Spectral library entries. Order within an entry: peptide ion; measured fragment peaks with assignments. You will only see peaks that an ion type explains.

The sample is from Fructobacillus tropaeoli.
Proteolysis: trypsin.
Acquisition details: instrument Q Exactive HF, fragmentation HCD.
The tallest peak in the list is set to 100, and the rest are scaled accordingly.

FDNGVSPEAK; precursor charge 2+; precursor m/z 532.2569
60.045 (2) <S immonium>
70.066 (6) <P immonium>
72.081 (7) <V immonium>
84.045 (6) <E-H2O immonium>
84.081 (8) <K-NH3 immonium>
87.056 (7) <N immonium>
88.040 (2) <D immonium>
102.055 (4) <E immonium>
120.081 (100) <F immonium>
129.102 (15) <y1-H2O>
130.086 (9) <y1-NH3>
147.113 (19) <y1>
172.071 (2) <internal NG>
185.092 (2) <internal SP>
200.139 (3) <y2-H2O>
218.150 (21) <y2>
227.103 (2) <internal PE>
235.108 (20) <a2>
263.102 (15) <b2>
287.098 (2) <internal DNG>
298.139 (4) <internal PEA>
314.134 (4) <internal SPE>
329.182 (2) <y3-H2O>
358.172 (9) <internal NGVS>
444.245 (21) <y4>
513.267 (2) <y5-H2O>
630.346 (2) <y6>
687.364 (4) <y7>
801.413 (4) <y8>
Confidence: 0.99

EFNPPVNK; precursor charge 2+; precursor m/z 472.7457
70.066 (54) <P immonium>
72.081 (22) <V immonium>
84.045 (21) <E-H2O immonium>
84.081 (26) <K-NH3 immonium>
87.056 (63) <N immonium>
102.055 (23) <a1>
120.081 (71) <F immonium>
129.102 (29) <y1-H2O>
130.086 (13) <y1-NH3>
147.112 (21) <y1>
184.108 (8) <internal NP-CO>
195.112 (6) <internal PP>
212.102 (8) <internal NP>
244.129 (8) <y2-NH3>
249.123 (87) <a2>
259.109 (29) <b2-H2O>
261.155 (24) <y2>
262.118 (10) <internal FN>
277.119 (13) <b2>
277.669 (7) <y5²⁺>
294.182 (13) <internal PPV>
311.171 (5) <internal PVN>
343.198 (5) <y3-NH3>
360.221 (4) <y3>
373.151 (30) <b3-H2O>
408.224 (13) <y7²⁺>
457.276 (54) <y4>
537.303 (5) <y5-NH3>
554.330 (100) <y5>
668.372 (11) <y6>
Confidence: 0.99

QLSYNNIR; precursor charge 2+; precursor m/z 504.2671
60.045 (38) <S immonium>
84.045 (30) <Q-NH3 immonium>
86.097 (60) <L/I immonium>
87.056 (9) <N immonium>
101.071 (27) <a1>
112.087 (4) <R-NH3 immonium>
136.076 (100) <Y immonium>
158.093 (7) <y1-NH3>
175.119 (56) <y1>
214.155 (82) <a2>
223.107 (60) <internal SY-CO>
224.139 (46) <b2-H2O>
225.122 (18) <b2-NH3>
229.094 (6) <internal NN>
242.150 (11) <b2>
251.103 (9) <internal SY>
271.176 (7) <y2-NH3>
278.114 (5) <internal YN>
288.203 (19) <y2>
311.170 (11) <b3-H2O>
312.154 (13) <b3-NH3>
329.181 (4) <b3>
385.221 (9) <y3-NH3>
402.247 (32) <y3>
479.190 (6) <internal SYNN>
495.261 (14) <p-H2O²⁺>
499.262 (16) <y4-NH3>
516.289 (85) <y4>
662.324 (5) <y5-NH3>
679.353 (28) <y5>
702.326 (4) <b6-H2O>
749.357 (4) <y6-NH3>
766.384 (67) <y6>
Confidence: 0.99